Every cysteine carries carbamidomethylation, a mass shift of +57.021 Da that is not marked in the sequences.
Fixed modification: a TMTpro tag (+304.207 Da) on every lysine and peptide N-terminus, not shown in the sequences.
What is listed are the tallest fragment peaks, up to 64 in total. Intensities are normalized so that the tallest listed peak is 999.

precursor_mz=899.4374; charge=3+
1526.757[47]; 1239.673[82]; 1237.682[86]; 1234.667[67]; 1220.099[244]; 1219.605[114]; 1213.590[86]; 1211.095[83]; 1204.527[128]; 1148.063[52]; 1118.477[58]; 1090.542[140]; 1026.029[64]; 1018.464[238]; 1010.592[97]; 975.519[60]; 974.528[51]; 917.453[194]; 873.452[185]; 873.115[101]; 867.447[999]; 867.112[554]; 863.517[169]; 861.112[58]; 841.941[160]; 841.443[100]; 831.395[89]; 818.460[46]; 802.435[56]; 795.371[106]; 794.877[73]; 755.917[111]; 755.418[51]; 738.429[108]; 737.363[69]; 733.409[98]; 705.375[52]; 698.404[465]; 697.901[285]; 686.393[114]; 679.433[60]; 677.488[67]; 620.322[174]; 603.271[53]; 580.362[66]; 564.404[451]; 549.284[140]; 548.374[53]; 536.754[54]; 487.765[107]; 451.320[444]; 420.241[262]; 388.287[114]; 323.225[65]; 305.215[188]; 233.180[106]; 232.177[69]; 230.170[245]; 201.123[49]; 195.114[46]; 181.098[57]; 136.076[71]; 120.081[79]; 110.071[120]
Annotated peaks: 451.320 is y1 +K, 564.404 is y2 +L, 679.433 is y3 +D, 863.517 is y5 +PS, 1010.592 is y6 +F, 697.901 is y9++ +LRD, 755.418 is y10++ +D, 841.443 is y12++ +GD, 420.241 is b1 +D, 549.284 is b2 +E, 620.322 is b3 +A, 733.409 is b4 +L, 802.435 is b5-H3PO4, 917.453 is b6-H3PO4, 1204.527 is b9-H3PO4, 737.363 is b11-H3PO4++, 794.877 is b12-H3PO4++, 120.081 is Imm-F, 305.215 is tag ion, 698.404 is y9++ 13C, 841.941 is y12++ 13C
Hits:
  DEALS(ph)DGDDLRDFPSDLK [confident]
Mass error: +1.1 ppm | Protein match: DNA repair protein complementing XP-C cells (XPC, Q01831) | Observed mass: 2695.290 Da

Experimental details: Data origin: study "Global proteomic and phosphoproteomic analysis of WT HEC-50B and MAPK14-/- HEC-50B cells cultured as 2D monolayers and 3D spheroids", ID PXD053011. The sample was prepared from Homo sapiens. Recorded for this sample: strain: HEC-50B; material: cells; time: 12 days culture; extract: phosphopeptides (Fe-NTA enrichment); mixed conditions: wild type and MAPK14 knockout, 2D monolayer and 3D spheroid; fraction: 4. Enzymatic digestion was performed using trypsin. Measured on Orbitrap Exploris 480 (HCD).